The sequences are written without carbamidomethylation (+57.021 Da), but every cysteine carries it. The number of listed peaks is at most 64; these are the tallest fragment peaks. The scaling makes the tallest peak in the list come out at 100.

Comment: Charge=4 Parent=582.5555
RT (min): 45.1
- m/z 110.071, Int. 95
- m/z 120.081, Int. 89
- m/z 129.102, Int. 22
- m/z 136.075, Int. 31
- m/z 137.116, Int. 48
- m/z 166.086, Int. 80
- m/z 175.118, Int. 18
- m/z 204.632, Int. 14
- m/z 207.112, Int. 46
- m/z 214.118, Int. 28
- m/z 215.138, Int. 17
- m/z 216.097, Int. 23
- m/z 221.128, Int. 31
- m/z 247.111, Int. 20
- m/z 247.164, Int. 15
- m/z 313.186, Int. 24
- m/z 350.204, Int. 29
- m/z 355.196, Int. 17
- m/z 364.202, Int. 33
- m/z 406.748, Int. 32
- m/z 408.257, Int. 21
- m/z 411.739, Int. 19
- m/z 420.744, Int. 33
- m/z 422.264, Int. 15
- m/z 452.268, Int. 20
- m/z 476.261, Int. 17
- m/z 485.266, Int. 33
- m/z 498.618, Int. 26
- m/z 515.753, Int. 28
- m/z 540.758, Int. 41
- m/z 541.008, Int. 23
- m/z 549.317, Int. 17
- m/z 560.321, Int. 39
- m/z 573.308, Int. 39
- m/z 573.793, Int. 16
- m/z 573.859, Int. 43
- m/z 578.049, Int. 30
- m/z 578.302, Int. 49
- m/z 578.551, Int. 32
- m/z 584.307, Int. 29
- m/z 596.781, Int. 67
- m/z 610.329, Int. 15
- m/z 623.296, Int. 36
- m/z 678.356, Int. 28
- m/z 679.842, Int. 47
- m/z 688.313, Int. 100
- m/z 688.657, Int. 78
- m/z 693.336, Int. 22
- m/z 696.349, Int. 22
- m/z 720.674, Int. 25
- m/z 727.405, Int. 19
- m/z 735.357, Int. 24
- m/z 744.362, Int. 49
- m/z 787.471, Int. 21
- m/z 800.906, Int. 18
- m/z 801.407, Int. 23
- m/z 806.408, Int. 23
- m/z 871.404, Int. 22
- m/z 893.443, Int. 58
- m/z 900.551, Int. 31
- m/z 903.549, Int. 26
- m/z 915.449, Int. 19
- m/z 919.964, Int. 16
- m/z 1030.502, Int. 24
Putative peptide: RKHTGFLEISQHSQEFINR
How sure: 99%
Lower-ranked matches: none
Modified residues: none | Molecular formula: C102H159N33O30 | Precursor mass error: -0.1 ppm | Bonds covered: 11 of 18 | From protein: tRNA methyltransferase 10 homolog C (TRMT10C, Q7L0Y3) | Organism: Homo sapiens | Precursor neutral mass: 2326.193 Da | Stretches of unproven order: R1-H3, T4-F6, S10-Q11, F16-N18
Fragment assignments: 175.118 -> y1 +R, 549.317 -> y4 +FIN, 678.356 -> y5 +E, 806.408 -> y6 +Q, 893.443 -> y7 +S, 1030.502 -> y8 +H, 515.753 -> y8++, 623.296 -> y10++ +SQ, 679.842 -> y11++ +I, 744.362 -> y12++ +E, 800.906 -> y13++ +L, 422.264 -> b3 +RKH, 727.405 -> b6 +TGF, 364.202 -> b6++, 420.744 -> b7++ +L, 485.266 -> b8++ +E, 735.357 -> y12-H2O++, 355.196 -> b6-H2O++, 411.739 -> b7-H2O++, 476.261 -> b8-H2O++, 578.049 -> precursor-H2O++++, 578.302 -> precursor-NH3++++, 110.071 -> H immonium, 120.081 -> F immonium, 578.551 -> precursor-NH3++++ 13C, 801.407 -> y13++ 13C

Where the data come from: Source species: Homo sapiens. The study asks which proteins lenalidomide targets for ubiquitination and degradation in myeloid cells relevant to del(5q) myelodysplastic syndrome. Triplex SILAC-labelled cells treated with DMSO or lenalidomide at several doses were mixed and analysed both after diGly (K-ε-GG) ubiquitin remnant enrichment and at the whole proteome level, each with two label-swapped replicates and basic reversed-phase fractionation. Enzyme: trypsin. Ion dissociation was performed by HCD.